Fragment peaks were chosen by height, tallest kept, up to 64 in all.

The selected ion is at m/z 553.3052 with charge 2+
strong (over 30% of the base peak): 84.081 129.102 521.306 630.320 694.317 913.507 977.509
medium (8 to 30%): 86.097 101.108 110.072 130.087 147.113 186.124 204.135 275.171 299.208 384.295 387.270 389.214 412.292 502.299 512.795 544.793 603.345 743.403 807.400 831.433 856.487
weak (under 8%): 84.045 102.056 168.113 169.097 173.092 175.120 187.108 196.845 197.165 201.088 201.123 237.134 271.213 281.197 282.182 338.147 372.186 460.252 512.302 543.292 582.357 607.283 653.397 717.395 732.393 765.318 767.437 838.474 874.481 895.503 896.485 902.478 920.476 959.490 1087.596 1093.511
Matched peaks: 84.081: Imm-K-NH3, 86.097: Imm-L/I, 101.108: a1, 129.102: y1-H2O, 130.087: y1-NH3, 147.113: y1, 168.113: b2-H2O, 169.097: b2-NH3, 186.124: b2, 187.108: y2-NH3, 204.135: y2, 271.213: a3, 275.171: y3, 281.197: b3-H2O, 282.182: b3-NH3, 299.208: b3, 372.186: y4-NH3, 384.295: a4, 389.214: y4, 412.292: b4, 460.252: y5, 521.306: precursor-CH4SO²⁺, 543.292: y6-CH4SO, 544.793: precursor-NH3²⁺, 582.357: b6-CH4SO, 607.283: y6, 630.320: y7-CH4SO, 653.397: b7-CH4SO, 694.317: y7, 717.395: b7, 743.403: y8-CH4SO, 767.437: b8-CH4SO, 807.400: y8, 831.433: b8, 838.474: b9-CH4SO, 856.487: y9-CH4SO, 874.481: a9, 895.503: b10-CH4SO, 902.478: b9, 913.507: y10-CH4SO, 920.476: y9, 959.490: b10, 977.509: y10
Ranking:
* KGLLSM[Oxidation]ANAGK (confident)
Modifications: oxidation on M6
Error: -0.3 ppm
Share of listed intensity explained: 85%
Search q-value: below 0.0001
Source protein: Peptidyl-prolyl cis-trans isomerase (SMACR_07541, A0A8S8ZZB6)
Protein positions: 126-136
Taxon: Sordaria macrospora
Neutral mass: 1104.596 Da
Residues the ladder does not order: none

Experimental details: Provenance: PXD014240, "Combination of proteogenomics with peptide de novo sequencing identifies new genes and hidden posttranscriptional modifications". Species of origin: Sordaria macrospora. Enzyme: trypsin.